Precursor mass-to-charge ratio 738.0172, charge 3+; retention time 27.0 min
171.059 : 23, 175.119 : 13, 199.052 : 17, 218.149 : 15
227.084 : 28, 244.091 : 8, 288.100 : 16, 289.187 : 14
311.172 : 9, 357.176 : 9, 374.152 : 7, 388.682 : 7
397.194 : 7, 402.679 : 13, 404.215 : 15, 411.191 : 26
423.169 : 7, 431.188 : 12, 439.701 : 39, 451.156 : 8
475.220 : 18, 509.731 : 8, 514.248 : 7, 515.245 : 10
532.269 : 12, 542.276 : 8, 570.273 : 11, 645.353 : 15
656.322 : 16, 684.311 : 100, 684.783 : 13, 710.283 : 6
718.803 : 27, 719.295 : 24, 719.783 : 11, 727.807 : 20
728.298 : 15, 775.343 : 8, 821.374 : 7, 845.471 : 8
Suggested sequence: unidentified

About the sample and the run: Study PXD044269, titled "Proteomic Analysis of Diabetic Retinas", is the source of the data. Sample: Mus musculus. Experimental condition: strain: C57BL/6J; material: retina; extract: global proteome (no glycan enrichment). Proteins were proteolysed with trypsin. Spectra were recorded on LTQ Orbitrap Velos using HCD fragmentation.